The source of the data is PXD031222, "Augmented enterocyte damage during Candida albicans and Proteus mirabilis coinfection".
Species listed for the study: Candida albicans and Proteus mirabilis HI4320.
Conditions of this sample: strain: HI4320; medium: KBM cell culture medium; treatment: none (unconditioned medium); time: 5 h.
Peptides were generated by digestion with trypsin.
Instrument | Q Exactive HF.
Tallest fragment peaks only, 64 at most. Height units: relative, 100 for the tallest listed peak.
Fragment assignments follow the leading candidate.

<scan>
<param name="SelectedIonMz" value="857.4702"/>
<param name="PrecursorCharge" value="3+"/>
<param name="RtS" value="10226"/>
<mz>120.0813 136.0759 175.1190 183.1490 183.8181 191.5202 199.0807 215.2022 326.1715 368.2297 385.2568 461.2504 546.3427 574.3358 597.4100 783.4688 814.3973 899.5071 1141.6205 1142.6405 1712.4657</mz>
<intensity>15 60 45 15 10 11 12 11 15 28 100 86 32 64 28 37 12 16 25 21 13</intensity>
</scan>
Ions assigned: 175.1190 y1 +R; 385.2568 y3 +PL; 597.4100 y5 +VI; 783.4688 y7 +GE; 461.2504 b4; 574.3358 b5 +I; 899.5071 b8 +PLD; 1141.6205 b10 +IE; 368.2297 y3-NH3; 546.3427 a5; 326.1715 PLD internal; 136.0759 immonium Y
Ranked matches:
#1 (-17.03)-QVLHIPLDIELYNQQGEVIPLR | 0.90
Modified residues: cyclisation to pyroglutamate on the N-terminus
Molecular formula: C118H188N30O34
Precursor error: -0.6 ppm
Observed mass: 2569.389 Da